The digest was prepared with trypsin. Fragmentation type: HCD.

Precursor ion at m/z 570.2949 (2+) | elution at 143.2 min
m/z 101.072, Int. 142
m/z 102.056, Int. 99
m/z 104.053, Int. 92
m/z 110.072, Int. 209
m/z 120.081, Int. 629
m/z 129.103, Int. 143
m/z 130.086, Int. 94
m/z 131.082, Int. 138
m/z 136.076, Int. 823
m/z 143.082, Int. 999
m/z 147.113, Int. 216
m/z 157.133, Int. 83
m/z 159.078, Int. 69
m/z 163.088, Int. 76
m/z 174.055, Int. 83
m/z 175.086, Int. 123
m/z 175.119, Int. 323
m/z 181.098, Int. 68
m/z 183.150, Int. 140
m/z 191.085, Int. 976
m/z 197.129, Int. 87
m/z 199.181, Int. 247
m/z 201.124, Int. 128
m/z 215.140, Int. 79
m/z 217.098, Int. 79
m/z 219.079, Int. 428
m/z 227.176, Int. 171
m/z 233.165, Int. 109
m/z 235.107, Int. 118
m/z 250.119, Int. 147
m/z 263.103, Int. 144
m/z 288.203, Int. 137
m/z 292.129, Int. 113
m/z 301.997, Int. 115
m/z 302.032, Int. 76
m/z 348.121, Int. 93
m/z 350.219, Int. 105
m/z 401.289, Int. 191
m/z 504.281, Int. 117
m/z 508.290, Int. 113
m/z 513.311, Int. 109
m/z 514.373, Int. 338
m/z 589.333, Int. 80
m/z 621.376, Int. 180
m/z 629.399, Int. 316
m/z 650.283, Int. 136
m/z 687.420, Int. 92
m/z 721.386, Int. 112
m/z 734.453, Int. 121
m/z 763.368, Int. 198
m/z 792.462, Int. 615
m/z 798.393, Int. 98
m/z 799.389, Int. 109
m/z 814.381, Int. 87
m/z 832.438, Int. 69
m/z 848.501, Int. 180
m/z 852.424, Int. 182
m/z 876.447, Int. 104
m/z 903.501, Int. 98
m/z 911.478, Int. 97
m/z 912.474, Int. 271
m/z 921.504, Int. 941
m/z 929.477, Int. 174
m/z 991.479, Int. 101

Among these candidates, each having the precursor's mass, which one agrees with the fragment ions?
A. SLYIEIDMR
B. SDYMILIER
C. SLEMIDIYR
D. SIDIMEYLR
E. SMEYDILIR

SMEYDILIR, option E. b and y ions matched to peaks: 2 for A, 1 for B, 2 for C, 3 for D and 9 for E.

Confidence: 99%
Matched peaks:
| m/z | ion |
|---|---|
| 102.056 | E immonium |
| 104.053 | M immonium |
| 136.076 | Y immonium |
| 175.119 | y1 |
| 191.085 | a2 |
| 199.181 | IL-CO internal |
| 219.079 | b2 |
| 227.176 | IL internal |
| 288.203 | y2 |
| 348.121 | b3 |
| 401.289 | y3 |
| 514.373 | y4 |
| 629.399 | y5 |
| 792.462 | y6 |
| 903.501 | y7-H2O |
| 921.504 | y7 |